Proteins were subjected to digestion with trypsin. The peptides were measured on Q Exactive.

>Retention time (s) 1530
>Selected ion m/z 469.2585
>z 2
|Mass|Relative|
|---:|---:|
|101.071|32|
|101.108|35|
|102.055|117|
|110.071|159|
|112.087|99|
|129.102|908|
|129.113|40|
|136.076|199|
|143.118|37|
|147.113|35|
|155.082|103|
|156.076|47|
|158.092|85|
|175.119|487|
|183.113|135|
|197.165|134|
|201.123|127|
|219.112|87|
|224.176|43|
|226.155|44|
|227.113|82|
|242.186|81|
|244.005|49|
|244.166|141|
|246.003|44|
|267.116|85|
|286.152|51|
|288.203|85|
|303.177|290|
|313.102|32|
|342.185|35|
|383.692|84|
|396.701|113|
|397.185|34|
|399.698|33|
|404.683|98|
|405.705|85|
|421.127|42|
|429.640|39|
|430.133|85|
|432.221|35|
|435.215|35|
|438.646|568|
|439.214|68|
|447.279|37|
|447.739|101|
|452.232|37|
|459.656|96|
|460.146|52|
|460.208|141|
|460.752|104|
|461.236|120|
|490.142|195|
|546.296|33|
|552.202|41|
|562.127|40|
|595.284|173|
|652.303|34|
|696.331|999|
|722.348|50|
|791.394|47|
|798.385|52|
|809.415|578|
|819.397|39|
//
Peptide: KLTYEQR [99%]
Elemental formula: C41H68N12O13; Error: -0.5 ppm; Residues whose order the peaks leave open: none
Identified fragments: 101.071 immonium Q; 101.108 a1; 102.055 immonium E; 112.087 immonium R-NH3; 129.113 immonium R; 136.076 immonium Y; 158.092 y1-NH3; 175.119 y1; 224.176 b2-H2O; 242.186 b2; 286.152 y2-NH3; 303.177 y2; 396.701 y6-NH3(2+); 432.221 y3; 595.284 y4; 696.331 y5; 809.415 y6